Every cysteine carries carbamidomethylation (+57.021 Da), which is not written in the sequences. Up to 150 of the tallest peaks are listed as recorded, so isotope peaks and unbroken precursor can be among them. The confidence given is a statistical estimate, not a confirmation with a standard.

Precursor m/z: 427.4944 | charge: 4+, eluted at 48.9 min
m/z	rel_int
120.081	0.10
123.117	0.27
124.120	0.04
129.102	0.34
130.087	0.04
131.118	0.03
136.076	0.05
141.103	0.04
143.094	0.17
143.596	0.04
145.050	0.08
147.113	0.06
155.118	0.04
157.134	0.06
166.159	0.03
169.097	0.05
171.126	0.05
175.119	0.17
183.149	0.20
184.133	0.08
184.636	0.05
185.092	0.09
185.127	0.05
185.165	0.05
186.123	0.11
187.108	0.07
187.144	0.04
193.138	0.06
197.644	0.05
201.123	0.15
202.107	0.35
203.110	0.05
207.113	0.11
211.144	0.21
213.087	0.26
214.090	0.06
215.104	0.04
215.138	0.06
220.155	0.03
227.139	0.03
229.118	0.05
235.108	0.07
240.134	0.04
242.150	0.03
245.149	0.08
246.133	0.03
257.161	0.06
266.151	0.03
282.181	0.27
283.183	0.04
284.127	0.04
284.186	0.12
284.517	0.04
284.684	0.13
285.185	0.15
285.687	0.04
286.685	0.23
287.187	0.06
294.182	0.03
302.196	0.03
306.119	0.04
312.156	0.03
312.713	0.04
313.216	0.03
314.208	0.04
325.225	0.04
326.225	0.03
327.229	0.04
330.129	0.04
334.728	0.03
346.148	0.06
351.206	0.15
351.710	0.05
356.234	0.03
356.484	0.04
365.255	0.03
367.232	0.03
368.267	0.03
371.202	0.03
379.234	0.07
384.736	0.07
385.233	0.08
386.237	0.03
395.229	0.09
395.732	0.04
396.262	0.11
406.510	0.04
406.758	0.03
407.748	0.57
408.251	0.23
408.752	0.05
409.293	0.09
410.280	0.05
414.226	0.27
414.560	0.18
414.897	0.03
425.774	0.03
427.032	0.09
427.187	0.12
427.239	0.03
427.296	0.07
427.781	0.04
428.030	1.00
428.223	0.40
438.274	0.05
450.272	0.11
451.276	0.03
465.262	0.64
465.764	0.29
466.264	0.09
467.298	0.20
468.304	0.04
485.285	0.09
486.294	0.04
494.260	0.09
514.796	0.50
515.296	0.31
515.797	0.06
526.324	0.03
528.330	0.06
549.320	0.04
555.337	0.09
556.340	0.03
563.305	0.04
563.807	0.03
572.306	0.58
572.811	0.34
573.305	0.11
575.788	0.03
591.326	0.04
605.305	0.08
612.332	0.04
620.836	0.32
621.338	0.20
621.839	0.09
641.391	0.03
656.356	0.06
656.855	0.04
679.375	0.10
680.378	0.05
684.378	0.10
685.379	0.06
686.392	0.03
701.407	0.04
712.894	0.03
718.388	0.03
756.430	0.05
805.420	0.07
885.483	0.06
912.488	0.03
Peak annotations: {"157.134": "int. LA-CO", "169.097": "b2-NH3", "175.119": "y1", "183.149": "int. PL-CO", "185.092": "int. PD-CO", "185.127": "int. LA", "186.123": "b2", "187.108": "int. DV-CO", "201.123": "int. DI-CO", "211.144": "int. PL", "213.087": "int. PD", "214.090": "int. PD M+1", "215.104": "int. DV", "229.118": "int. DI", "242.150": "int. GIA", "266.151": "b3-NH3", "282.181": "int. PLA", "283.183": "int. PLA M+1", "286.685": "y5^2", "287.187": "y5^2 M+1", "312.156": "int. PDV", "330.129": "int. DVD", "351.206": "y6^2", "351.710": "y6^2 M+1", "368.267": "a4", "379.234": "b4-NH3", "385.233": "y3-NH3", "386.237": "y3-NH3 M+1", "396.262": "b4", "407.748": "y7^2", "408.251": "y7^2 M+1", "408.752": "y7^2 M+2", "414.226": "y11^3", "414.560": "y11^3 M+1", "414.897": "y11^3 M+2", "450.272": "b5-NH3", "451.276": "b5-NH3 M+1", "465.262": "y8^2", "465.764": "y8^2 M+1", "466.264": "y8^2 M+2", "467.298": "b5", "468.304": "b5 M+1", "494.260": "int. PLAPD", "514.796": "y9^2", "515.296": "y9^2 M+1", "515.797": "y9^2 M+2", "555.337": "y5-NH3", "556.340": "y5-NH3 M+1", "563.305": "y10-H2O^2", "563.807": "y10-H2O^2 M+1", "572.306": "y10^2", "572.811": "y10^2 M+1", "620.836": "y11^2", "621.338": "y11^2 M+1", "621.839": "y11^2 M+2", "656.356": "y12^2", "656.855": "y12^2 M+1", "679.375": "b7", "680.378": "b7 M+1", "684.378": "y6-NH3", "685.379": "y6-NH3 M+1", "701.407": "y6", "712.894": "y13^2", "912.488": "y8-NH3"}
Proposed peptides: {"GKPLAPDVDIEGIARR": "confident"}
Modifications: none
Molecular formula: C74H127N23O23
Calculated monoisotopic mass: 1705.9475 Da
Order taken from the database: G1-K2, G12-R15

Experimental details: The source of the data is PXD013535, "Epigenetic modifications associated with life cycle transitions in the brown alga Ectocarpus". Sampled organism(s): Ectocarpus siliculosus. Experimental condition: strain: Ec32; material: histones from isolated nuclei; extract: acid-extracted histones, SDS-PAGE gel band, protease digest. enzyme=trypsin. Spectra from Q Exactive HF-X, fragmentation method HCD.